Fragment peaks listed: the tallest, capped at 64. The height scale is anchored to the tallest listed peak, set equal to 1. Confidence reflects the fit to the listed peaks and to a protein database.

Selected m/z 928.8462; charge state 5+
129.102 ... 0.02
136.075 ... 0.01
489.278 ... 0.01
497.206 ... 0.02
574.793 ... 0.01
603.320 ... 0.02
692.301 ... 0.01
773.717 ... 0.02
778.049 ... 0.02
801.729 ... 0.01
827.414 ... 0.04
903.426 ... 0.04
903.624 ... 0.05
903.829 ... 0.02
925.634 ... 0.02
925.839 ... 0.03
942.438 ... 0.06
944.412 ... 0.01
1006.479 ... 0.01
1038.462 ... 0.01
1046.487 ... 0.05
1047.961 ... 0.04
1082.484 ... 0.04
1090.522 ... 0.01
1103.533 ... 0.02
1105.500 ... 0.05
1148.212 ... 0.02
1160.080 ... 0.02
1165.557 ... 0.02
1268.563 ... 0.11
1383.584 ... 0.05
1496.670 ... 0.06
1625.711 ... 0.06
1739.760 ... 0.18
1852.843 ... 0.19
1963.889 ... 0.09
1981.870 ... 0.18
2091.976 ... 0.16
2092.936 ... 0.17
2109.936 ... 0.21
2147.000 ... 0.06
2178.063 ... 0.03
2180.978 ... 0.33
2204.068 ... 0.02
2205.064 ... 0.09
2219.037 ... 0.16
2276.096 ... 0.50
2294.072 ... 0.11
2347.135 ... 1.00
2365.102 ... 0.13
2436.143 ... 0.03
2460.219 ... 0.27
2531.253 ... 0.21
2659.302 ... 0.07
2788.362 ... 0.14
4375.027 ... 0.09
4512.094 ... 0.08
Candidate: KHEAFESDLAAHQDRVEQIAAIAQELNELDYYDSHNVNTR
Confidence: near certain, 99%
Competing matches: none
Mods: none
Chemical formula: C199H303N59O70
Share of listed intensity explained: 86%
Bond coverage: 21 of 39
Measured neutral mass: 4639.195 Da
Residues whose order the peaks leave open: E3-D8, L9-Q18, S34-H35, V37-R40
Peak assignments: 136.075 -> immonium Y, 489.278 -> y4, 603.320 -> y5, 692.301 -> y11 2+, 827.414 -> y7, 942.438 -> y8, 944.412 -> b8, 1046.487 -> b18 2+, 1082.484 -> y18-NH3 2+, 1105.500 -> y9, 1165.557 -> b21-NH3 2+, 1268.563 -> y10, 1383.584 -> y11, 1496.670 -> y12, 1625.711 -> y13, 1739.760 -> y14, 1852.843 -> y15, 1981.870 -> y16, 2091.976 -> b18, 2092.936 -> y17-NH3, 2109.936 -> y17, 2180.978 -> y18, 2205.064 -> b19, 2276.096 -> b20, 2294.072 -> y19, 2347.135 -> b21, 2365.102 -> y20, 2436.143 -> y21, 2460.219 -> b22, 2531.253 -> b23, 2659.302 -> b24, 2788.362 -> b25, 4375.027 -> y38, 4512.094 -> y39

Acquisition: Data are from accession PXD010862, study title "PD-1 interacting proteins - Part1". The sample material stems from Mus musculus. The proteins underwent trypsin digestion. Instrument | Orbitrap Fusion Lumos. Where isotope peaks gave a fragment's charge, it was converted to its singly charged m/z.